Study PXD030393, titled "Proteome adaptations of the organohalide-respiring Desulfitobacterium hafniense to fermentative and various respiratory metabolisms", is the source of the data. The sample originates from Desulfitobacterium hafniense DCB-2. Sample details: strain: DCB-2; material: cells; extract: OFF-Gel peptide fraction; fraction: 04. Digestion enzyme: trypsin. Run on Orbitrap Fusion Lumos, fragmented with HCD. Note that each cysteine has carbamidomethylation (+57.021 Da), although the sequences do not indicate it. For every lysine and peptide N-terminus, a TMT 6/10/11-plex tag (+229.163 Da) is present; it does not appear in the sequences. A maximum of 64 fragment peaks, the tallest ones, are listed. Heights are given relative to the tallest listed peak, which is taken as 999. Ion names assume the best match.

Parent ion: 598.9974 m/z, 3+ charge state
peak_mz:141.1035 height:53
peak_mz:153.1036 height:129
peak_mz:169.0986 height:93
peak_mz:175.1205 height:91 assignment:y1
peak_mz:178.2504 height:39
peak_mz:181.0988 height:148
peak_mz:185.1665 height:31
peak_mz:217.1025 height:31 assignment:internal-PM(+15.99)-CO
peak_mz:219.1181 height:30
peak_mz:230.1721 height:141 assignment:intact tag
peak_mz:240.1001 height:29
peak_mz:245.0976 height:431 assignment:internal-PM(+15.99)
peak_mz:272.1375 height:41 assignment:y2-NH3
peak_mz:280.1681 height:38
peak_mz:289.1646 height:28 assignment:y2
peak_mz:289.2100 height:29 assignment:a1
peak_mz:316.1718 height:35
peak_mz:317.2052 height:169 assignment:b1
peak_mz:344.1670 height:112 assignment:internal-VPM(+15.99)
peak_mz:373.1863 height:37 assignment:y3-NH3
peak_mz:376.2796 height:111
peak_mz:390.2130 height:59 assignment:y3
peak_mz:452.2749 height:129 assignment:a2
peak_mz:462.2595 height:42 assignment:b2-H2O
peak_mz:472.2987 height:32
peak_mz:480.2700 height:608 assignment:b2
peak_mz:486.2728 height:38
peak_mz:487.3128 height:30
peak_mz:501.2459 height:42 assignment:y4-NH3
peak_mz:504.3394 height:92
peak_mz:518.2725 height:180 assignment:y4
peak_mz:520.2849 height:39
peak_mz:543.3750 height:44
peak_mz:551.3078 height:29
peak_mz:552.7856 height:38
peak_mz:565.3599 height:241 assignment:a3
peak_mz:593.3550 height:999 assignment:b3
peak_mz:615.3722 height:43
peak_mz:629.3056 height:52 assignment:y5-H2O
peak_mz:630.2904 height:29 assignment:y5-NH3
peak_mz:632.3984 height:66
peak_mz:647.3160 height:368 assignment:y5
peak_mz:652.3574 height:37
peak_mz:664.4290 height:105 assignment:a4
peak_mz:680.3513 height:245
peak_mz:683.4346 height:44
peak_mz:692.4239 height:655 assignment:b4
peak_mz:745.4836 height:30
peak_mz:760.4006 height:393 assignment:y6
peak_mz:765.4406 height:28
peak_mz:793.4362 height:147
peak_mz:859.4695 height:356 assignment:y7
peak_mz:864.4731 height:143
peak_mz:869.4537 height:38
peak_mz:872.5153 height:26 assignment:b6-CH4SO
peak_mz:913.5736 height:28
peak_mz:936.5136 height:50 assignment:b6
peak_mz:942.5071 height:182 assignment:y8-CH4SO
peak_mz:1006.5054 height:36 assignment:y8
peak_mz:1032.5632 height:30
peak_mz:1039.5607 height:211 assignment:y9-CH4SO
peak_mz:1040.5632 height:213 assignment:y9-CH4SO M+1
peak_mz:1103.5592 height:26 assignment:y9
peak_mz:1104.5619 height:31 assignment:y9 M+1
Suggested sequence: SYLVPM(+15.99)VIEQTNR - very high, 99%
Theoretical neutral mass: 1793.9549 Da
Error: +8.6 ppm
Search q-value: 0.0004
Observed mass: 1793.970 Da
Order not fixed by the main ion series: none